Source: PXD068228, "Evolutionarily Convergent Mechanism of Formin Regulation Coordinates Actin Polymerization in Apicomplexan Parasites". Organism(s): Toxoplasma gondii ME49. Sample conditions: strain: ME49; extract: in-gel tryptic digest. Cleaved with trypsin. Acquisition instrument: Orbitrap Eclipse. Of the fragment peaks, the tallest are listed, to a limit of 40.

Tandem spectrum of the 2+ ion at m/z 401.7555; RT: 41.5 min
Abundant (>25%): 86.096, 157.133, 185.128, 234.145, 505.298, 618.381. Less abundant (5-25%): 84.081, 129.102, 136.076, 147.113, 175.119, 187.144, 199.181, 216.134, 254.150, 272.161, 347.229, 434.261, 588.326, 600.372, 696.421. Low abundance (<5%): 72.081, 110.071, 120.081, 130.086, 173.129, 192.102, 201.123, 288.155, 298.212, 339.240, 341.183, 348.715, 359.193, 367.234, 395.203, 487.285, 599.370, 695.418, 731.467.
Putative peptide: ALLASLSK - almost certain
Mods: none
Chemical formula: C36H67N9O11
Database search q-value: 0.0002
Source protein: Ribosomal protein RPL6 (RPL6, S8EXW9)
Residues: 250-257
Organism: Toxoplasma gondii
Neutral mass: 801.496 Da
Labelled peaks:
147.113: y1
234.145: y2
347.229: y3
434.261: y4
505.298: y5
618.381: y6
731.467: y7
185.128: b2
298.212: b3
129.102: y1-H2O
130.086: y1-NH3
216.134: y2-H2O
487.285: y5-H2O
600.372: y6-H2O
157.133: a2
173.129: int SL-CO
201.123: int SL
254.150: int LAS-H2O
272.161: int LAS
288.155: int SLS
359.193: int ASLS
84.081: K-NH3 immonium
86.096: L/I immonium